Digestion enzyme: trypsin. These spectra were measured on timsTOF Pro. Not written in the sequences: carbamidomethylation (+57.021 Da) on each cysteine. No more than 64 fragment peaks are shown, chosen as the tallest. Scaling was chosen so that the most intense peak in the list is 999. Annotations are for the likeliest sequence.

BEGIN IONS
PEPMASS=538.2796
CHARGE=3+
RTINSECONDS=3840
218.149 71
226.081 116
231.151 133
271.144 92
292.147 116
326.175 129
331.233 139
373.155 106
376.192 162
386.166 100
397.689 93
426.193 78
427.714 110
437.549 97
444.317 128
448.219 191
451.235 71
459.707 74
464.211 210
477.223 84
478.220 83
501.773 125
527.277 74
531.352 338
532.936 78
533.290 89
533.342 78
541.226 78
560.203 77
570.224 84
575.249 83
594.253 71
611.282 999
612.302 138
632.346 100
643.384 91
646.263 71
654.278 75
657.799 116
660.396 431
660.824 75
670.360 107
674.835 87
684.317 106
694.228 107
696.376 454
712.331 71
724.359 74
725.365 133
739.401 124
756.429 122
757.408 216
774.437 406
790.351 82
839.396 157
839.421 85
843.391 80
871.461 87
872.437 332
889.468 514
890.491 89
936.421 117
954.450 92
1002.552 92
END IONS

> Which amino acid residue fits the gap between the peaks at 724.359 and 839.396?
With a residue mass of 115.027, aspartate (D) matches the gap of 115.037.

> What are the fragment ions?
y2 218.149, y3 331.233, y4 444.317, b4 464.211, b8²⁺ 477.223, y9²⁺ 501.773, y5 531.352, b5-NH3 594.253, b5 611.282, y6 660.396, a6 696.376, b6 724.359, y7-H2O 756.429, y7-NH3 757.408, y7 774.437, b7 839.396, y8-H2O 871.461, y8-NH3 872.437, y8 889.468, b8-NH3 936.421, y9 1002.552

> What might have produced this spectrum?
GKYDFLDNESILAK (very strong, 99%)

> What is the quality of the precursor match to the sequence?
The deviation from the calculated m/z of 538.2788 is +1.6 ppm.

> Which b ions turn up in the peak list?
b4, b5, b6, b7 and b8.